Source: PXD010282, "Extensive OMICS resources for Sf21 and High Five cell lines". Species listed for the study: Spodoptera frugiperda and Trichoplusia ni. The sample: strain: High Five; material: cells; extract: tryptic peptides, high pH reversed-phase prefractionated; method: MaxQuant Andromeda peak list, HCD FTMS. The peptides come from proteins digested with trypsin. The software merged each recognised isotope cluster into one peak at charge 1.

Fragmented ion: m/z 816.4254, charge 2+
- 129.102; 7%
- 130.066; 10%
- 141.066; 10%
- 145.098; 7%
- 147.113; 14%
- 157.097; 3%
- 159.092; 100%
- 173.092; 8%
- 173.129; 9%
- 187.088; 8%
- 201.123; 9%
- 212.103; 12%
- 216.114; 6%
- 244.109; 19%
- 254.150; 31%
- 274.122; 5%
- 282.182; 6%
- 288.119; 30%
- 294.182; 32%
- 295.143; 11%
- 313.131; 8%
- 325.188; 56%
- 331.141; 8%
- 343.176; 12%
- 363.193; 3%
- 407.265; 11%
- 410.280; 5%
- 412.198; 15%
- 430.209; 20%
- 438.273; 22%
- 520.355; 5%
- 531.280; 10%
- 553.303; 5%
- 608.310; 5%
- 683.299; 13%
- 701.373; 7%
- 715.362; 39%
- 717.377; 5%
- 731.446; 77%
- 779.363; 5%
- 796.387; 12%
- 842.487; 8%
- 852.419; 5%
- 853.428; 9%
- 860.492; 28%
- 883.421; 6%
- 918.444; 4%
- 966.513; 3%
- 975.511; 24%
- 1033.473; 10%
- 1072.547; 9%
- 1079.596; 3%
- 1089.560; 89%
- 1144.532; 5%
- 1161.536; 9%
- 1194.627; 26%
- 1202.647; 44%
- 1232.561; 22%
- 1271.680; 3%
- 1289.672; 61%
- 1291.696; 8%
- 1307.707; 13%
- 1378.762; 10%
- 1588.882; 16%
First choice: VGWSINDEPNLIFK, 99%
Modifications: none | Elemental formula: C76H114N18O22 | Monoisotopic mass: 1630.8355 Da | Precursor mass error: +0.5 ppm | Matched intensity: 64% | Bonds covered: 11 of 13
Fragment ions:
129.102  a2
147.113  y1
157.097  b2
159.092  imm W
173.129  int(SI-CO)
201.123  int(SI)
212.103  int(PN)
216.114  int(GW-CO)
244.109  int(GW)
274.122  int(WS)
294.182  y2
313.131  int(GWS-H2O)
325.188  int(PNL)
331.141  int(GWS)
343.176  b3
407.265  y3
412.198  b4-H2O
430.209  b4
438.273  int(PNLI)
520.355  y4
731.446  y6
842.487  y7-H2O
860.492  y7
975.511  y8
1089.560  y9
1202.647  y10
1271.680  y11-H2O
1289.672  y11